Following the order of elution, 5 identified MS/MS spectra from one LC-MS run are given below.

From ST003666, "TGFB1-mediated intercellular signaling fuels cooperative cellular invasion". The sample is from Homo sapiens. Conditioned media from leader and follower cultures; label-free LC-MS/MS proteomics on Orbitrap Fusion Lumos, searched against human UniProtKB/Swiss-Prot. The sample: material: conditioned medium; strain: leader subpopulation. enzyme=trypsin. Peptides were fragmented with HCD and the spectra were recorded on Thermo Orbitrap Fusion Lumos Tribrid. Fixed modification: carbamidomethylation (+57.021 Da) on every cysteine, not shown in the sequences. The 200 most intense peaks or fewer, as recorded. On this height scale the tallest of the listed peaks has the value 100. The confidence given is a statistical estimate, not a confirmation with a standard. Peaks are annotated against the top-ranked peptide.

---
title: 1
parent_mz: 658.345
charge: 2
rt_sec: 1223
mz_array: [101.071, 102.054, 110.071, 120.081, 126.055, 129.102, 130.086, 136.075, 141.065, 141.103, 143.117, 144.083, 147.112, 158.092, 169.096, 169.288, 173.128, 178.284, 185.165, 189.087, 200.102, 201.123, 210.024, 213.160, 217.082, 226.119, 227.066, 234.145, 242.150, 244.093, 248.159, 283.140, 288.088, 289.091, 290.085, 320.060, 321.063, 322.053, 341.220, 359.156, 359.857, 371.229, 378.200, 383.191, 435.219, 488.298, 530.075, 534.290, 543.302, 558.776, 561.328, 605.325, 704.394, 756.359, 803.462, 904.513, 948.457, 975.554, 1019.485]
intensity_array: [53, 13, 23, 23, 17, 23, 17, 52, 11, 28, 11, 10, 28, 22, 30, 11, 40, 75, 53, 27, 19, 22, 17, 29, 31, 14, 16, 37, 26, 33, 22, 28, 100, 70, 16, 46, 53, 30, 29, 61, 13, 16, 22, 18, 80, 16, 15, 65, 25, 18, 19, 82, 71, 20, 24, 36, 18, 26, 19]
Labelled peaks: [(147.11, "y1+"), (234.15, "y2+"), (378.20, "y4+"), (435.22, "y5+"), (605.33, "y7+"), (129.10, "y1-H2O+"), (130.09, "y1-NH3+"), (226.12, "b2-H2O+"), (102.05, "imm. E")]
Candidates, best first: {"KDLGAPEGIGSGSK": 0.90}

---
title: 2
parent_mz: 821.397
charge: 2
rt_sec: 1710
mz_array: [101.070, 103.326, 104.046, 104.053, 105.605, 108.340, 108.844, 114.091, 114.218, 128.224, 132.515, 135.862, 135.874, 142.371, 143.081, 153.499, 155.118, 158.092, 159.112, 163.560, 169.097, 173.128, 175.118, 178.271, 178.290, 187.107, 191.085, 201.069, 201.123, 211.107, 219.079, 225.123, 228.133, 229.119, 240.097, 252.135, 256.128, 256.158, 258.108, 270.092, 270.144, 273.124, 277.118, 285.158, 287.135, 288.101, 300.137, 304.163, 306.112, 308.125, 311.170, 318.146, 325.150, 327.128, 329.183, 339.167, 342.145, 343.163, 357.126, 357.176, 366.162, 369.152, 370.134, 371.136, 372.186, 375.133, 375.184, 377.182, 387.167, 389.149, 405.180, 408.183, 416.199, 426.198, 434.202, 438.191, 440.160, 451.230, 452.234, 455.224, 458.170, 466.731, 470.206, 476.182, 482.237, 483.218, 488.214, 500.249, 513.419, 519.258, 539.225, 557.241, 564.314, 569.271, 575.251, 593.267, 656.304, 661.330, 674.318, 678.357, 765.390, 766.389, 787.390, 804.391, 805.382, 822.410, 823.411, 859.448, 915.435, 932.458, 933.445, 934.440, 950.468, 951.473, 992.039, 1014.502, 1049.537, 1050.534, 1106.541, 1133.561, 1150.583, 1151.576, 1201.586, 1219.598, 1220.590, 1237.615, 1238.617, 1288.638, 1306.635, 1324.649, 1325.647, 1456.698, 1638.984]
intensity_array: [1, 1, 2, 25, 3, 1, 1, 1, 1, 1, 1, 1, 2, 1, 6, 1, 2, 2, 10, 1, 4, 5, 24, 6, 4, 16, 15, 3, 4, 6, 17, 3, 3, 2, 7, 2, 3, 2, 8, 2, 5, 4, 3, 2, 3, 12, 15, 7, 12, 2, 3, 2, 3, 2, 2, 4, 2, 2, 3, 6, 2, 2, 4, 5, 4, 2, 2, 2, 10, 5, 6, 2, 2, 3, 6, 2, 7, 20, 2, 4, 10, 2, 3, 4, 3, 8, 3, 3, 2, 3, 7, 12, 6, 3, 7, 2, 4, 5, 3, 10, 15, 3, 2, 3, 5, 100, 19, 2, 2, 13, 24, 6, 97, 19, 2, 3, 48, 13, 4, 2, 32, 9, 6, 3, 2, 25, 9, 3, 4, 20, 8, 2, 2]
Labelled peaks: [(175.12, "y1+"), (304.16, "y2+"), (451.23, "y3+"), (564.31, "y4+"), (678.36, "y5+"), (765.39, "y6+"), (950.47, "y8+"), (1049.54, "y9+"), (1150.58, "y10+"), (1237.62, "y11+"), (1324.65, "y12+"), (187.11, "b2+"), (318.15, "b3+"), (405.18, "b4+"), (158.09, "y1-NH3+"), (287.14, "y2-NH3+"), (434.20, "y3-NH3+"), (661.33, "y5-NH3+"), (805.38, "y7-NH3+"), (932.46, "y8-H2O+"), (933.45, "y8-NH3+"), (466.73, "y8-H2O++"), (1133.56, "y10-NH3+"), (1219.60, "y11-H2O+"), (1306.64, "y12-H2O+"), (169.10, "b2-H2O+"), (300.14, "b3-H2O+"), (387.17, "b4-H2O+"), (575.25, "b6-H2O+"), (674.32, "b7-H2O+"), (159.11, "a2+"), (173.13, "int. TV-CO"), (191.09, "int. SM-CO"), (201.07, "int. SM-H2O"), (201.12, "int. TV"), (219.08, "int. SM"), (228.13, "int. VQ"), (277.12, "int. FE"), (285.16, "int. VQG"), (288.10, "int. SMS-H2O"), (306.11, "int. SMS"), (311.17, "int. TVQ-H2O"), (329.18, "int. TVQ"), (372.19, "int. VQGS"), (101.07, "imm. Q"), (104.05, "imm. M"), (452.23, "y3+ isotope"), (766.39, "y6+ isotope"), (934.44, "y8-NH3+ isotope"), (951.47, "y8+ isotope"), (1050.53, "y9+ isotope"), (1238.62, "y11+ isotope"), (1325.65, "y12+ isotope")]
Candidates, best first: {"VSMSSTVQGSNIFER": 0.99}

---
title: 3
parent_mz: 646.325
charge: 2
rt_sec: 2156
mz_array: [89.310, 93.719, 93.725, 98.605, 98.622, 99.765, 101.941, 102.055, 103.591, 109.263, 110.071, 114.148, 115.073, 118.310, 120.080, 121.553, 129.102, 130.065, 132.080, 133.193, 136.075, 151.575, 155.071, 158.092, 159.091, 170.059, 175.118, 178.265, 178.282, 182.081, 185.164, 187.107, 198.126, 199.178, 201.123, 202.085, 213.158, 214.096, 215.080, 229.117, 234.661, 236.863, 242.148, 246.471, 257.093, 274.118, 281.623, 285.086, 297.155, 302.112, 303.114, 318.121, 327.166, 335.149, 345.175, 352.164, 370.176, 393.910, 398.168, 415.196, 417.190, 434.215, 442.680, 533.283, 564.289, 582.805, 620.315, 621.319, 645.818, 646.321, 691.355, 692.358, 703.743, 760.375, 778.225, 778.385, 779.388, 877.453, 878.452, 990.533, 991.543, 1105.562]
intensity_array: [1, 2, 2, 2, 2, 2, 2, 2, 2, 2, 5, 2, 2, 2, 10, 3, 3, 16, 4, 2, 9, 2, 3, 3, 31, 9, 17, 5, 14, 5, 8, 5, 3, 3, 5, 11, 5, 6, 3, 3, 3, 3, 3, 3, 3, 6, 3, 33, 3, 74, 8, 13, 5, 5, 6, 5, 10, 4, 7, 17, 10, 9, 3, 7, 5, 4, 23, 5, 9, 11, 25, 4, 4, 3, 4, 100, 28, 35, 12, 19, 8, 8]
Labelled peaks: [(175.12, "y1+"), (335.15, "y2+"), (434.22, "y3+"), (533.28, "y4+"), (620.32, "y5+"), (691.36, "y6+"), (778.39, "y7+"), (877.45, "y8+"), (990.53, "y9+"), (1105.56, "y10+"), (302.11, "b2+"), (415.20, "b3+"), (158.09, "y1-NH3+"), (318.12, "y2-NH3+"), (417.19, "y3-NH3+"), (760.38, "y7-H2O+"), (274.12, "a2+"), (646.32, "parent++"), (185.16, "int. LV-CO"), (187.11, "int. VS"), (201.12, "int. DL-CO"), (213.16, "int. LV"), (229.12, "int. DL"), (345.18, "int. VSAS"), (159.09, "imm. W"), (303.11, "b2+ isotope"), (621.32, "y5+ isotope"), (692.36, "y6+ isotope"), (779.39, "y7+ isotope"), (878.45, "y8+ isotope"), (991.54, "y9+ isotope")]
Candidates, best first: {"WDLVSASVVCR": 0.99}

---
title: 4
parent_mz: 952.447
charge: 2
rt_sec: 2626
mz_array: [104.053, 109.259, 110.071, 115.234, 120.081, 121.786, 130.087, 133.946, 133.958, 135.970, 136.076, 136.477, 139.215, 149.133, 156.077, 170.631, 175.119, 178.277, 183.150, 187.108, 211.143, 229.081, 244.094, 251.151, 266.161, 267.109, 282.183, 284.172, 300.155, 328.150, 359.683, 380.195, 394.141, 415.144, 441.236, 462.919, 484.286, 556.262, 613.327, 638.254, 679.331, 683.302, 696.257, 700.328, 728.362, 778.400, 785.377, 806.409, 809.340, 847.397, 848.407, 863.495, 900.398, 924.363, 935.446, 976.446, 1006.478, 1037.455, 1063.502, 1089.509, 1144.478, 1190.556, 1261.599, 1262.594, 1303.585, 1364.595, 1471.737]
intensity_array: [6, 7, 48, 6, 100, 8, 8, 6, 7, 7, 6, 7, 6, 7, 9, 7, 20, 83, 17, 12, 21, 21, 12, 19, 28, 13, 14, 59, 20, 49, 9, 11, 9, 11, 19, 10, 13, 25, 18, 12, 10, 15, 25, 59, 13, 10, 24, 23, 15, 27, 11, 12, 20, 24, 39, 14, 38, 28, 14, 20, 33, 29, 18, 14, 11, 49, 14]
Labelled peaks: [(175.12, "y1+"), (700.33, "y6+"), (847.40, "y7+"), (976.45, "y8+"), (1089.51, "y9+"), (1190.56, "y10+"), (1261.60, "y11+"), (1471.74, "y13+"), (683.30, "y6-NH3+"), (679.33, "y12-NH3++"), (778.40, "y14-NH3++"), (415.14, "b4-H2O+"), (282.18, "int. PLA"), (120.08, "imm. F"), (848.41, "y7+ isotope"), (1262.59, "y11+ isotope")]
Candidates, best first: {"EDSTPLATLEFPPSEDR": 0.99}

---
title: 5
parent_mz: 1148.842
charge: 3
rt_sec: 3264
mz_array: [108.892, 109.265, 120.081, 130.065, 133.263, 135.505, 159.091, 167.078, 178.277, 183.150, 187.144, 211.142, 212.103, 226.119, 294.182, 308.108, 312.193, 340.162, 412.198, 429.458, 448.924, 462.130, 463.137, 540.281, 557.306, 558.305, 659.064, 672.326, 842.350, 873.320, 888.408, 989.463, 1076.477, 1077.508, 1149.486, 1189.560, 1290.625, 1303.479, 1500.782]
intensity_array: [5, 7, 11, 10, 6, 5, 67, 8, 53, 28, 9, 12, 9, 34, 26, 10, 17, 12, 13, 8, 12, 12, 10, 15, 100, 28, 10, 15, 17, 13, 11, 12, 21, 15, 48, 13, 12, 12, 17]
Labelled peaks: [(557.31, "y5+"), (672.33, "y6+"), (888.41, "y8+"), (989.46, "y9+"), (1076.48, "y10+"), (1189.56, "y11+"), (1290.63, "y12+"), (1500.78, "y14+"), (308.11, "b2+"), (842.35, "b8+"), (1303.48, "b12+"), (540.28, "y5-NH3+"), (212.10, "int. PN"), (226.12, "int. PQ"), (294.18, "int. PIT-H2O"), (312.19, "int. PIT"), (340.16, "int. PNQ"), (412.20, "int. PQW"), (462.13, "int. GEDC"), (120.08, "imm. F"), (159.09, "imm. W"), (558.31, "y5+ isotope")]
Candidates, best first: {"FCAGGSYVGEDCPQWMVPITISTSEDPNQAK": 0.90}